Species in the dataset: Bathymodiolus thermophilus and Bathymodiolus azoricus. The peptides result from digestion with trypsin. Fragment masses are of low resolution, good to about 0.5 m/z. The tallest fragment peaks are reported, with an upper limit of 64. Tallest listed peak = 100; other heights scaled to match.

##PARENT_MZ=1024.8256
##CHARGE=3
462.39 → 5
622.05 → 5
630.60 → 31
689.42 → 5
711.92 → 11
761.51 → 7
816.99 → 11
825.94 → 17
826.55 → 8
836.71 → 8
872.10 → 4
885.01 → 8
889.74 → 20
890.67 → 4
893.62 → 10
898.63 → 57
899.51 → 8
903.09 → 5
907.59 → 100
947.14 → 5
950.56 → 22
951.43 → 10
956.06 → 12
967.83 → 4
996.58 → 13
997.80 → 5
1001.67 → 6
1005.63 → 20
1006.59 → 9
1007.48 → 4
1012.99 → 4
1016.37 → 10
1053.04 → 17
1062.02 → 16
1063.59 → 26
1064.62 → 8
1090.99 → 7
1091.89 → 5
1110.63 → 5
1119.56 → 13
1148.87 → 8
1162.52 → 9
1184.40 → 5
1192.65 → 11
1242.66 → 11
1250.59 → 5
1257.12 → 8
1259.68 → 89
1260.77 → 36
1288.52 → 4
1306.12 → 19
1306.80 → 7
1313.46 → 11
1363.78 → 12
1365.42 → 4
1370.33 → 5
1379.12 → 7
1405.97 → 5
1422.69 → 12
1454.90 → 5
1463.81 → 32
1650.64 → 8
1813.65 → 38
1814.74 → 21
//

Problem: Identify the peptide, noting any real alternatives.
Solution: ASGTMTDIDNLMRDEYPVINFQVDTVK (prob. 0.99)

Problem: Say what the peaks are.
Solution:
| m/z | ion |
|---|---|
| 462.39 | y4 |
| 630.60 | y11^2 |
| 689.42 | y6 |
| 711.92 | y12^2 |
| 761.51 | b14^2 |
| 816.99 | b15-18^2 |
| 825.94 | b15^2 |
| 898.63 | b16-18^2 |
| 903.09 | y15-18^2 |
| 907.59 | b16^2 |
| 950.56 | y8 |
| 951.43 | y8 13C |
| 956.06 | b17^2 |
| 996.58 | b18-18^2 |
| 1005.63 | b18^2 |
| 1053.04 | b19-18^2 |
| 1062.02 | b19^2 |
| 1063.59 | y9 |
| 1064.62 | y9 13C |
| 1090.99 | y18^2 |
| 1119.56 | b11 |
| 1148.87 | y19^2 |
| 1162.52 | y10 |
| 1192.65 | b21^2 |
| 1242.66 | y11-17 |
| 1250.59 | b12 |
| 1259.68 | y11 |
| 1260.77 | y11 13C |
| 1306.12 | b23^2 |
| 1313.46 | y22^2 |
| 1363.78 | b24^2 |
| 1379.12 | y23^2 |
| 1422.69 | y12 |
| 1454.90 | b26-18^2 |
| 1463.81 | b26^2 |
| 1650.64 | b15 |
| 1813.65 | b16 |
| 1814.74 | b16 13C |

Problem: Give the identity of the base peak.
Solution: m/z 907.59 is b16^2: the first 16 residues (ASGTMTDIDNLMRDEY), charge 2+.